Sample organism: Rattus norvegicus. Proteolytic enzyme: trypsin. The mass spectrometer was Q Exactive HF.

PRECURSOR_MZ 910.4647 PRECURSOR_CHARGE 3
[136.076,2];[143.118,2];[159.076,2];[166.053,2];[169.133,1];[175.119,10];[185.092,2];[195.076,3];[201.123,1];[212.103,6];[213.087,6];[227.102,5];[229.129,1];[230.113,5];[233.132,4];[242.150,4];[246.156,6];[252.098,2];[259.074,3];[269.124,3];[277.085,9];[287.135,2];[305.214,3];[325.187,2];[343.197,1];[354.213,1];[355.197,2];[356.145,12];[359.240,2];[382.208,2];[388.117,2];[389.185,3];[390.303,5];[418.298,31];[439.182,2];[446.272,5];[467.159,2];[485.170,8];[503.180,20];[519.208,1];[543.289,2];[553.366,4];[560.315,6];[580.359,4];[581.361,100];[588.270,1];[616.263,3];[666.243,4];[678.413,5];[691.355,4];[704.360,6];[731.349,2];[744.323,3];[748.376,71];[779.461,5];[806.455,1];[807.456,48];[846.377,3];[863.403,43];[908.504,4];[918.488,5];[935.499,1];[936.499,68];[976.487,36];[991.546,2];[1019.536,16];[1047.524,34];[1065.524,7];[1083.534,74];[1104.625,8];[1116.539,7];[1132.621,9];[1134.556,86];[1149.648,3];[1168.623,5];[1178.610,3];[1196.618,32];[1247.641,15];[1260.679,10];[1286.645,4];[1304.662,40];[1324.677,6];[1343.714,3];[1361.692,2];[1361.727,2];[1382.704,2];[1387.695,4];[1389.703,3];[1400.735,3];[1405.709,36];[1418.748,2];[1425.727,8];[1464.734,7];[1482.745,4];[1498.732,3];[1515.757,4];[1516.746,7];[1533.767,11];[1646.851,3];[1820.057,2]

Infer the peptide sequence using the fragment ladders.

A precursor at m/z 910.4647 with charge 3+ means a neutral mass of 2728.372 Da.

From the C-terminus, the y series, with water plus one proton (19.018) as its origin:
y1 175.119: +156.101 = R
y2 246.156: +71.037 = A
y3 359.240: +113.084 = L/I
y4 446.272: +87.032 = S
y5 560.315: +114.043 = N
y6 691.355: +131.040 = M
y7 748.376: +57.021 = G
y8 863.403: +115.027 = D
y9 976.487: +113.084 = L/I
y10 1047.524: +71.037 = A
y11 1134.556: +87.032 = S
y12 1247.641: +113.085 = L/I
y13 1304.662: +57.021 = G
y14 1405.709: +101.047 = T
y15 1533.767: +128.058 = Q
y16 1646.851: +113.084 = L/I
Delta mass, final y ion to intact peptide (MH+): 1082.53 = an unresolved gap

From a start of one proton (1.007), the b ions read from the N-terminal end:
b1 418.298: +417.291 = L/I with the terminal +304.21
b2 581.361: +163.063 = Y
b3 678.413: +97.052 = P
b4 807.456: +129.043 = E
b5 936.499: +129.043 = E
b6 1083.534: +147.035 = M(+15.99)
b7 1196.618: +113.084 = L/I
b8 1324.677: +128.059 = Q
b9 1425.727: +101.050 = T
b10 1482.745: +57.018 = G

For the matched peptide, [+304.2071]-IYPEEM[+15.9949]IQTGISAIDGMNSIAR, the calculated mass is 2728.374 Da. The ladders do not distinguish L from I.

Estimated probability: 99%
Peak annotations:
- b2, 581.361
- y11, 1134.556
- b6, 1083.534
- y7, 748.376
- b5, 936.499
- b4, 807.456
- y8, 863.403
- y13, 1304.662
- y9, 976.487
- y14, 1405.709
- y10, 1047.524
- b7, 1196.618
- b1, 418.298
- internal PEEM[+15.9949], 503.180
- b6-CH4SO, 1019.536
- y12, 1247.641
- internal PEE, 356.145
- y15, 1533.767
- y1, 175.119
- b8-CH4SO, 1260.679
- internal EM[+15.9949], 277.085
- b7-CH4SO, 1132.621
- b9, 1425.727
- b6-H2O, 1065.524
- y15-NH3, 1516.746
- b10-H2O, 1464.734
- y11-H2O, 1116.539
- y5, 560.315
- b8, 1324.677
- internal QT-H2O, 212.103
- y2, 246.156
- internal PE, 227.102
- internal QT, 230.113
- b3, 678.413
- a7, 1168.623
- a1, 390.303
- b5-H2O, 918.488
- a4, 779.461
- y4, 446.272
- y15-H2O, 1515.757
- a5, 908.504
- y14-H2O, 1387.695
- internal IQ, 242.150
- a2, 553.366
- y13-H2O, 1286.645
- b10, 1482.745
- y6, 691.355
- internal EM[+15.9949]-H2O, 259.074
- internal QTG-H2O, 269.124
- internal M[+15.9949]IQ, 389.185
- y16, 1646.851
- b7-H2O, 1178.610
- internal PEEM[+15.9949]IQ, 744.323
- internal PEEM[+15.9949]I, 616.263
- whole tag, 305.214
- y8-NH3, 846.377
- y7-NH3, 731.349
- internal IQT-H2O, 325.187
- y3, 359.240
- b10-CH4SO, 1418.748
- b9-CH4SO, 1361.727
- internal QTG, 287.135
- internal TG, 159.076
- y5-NH3, 543.289
- Y immonium, 136.076
- internal YPEE, 519.208
- internal IQT, 343.197
- internal IS, 201.123
- y2-NH3, 229.129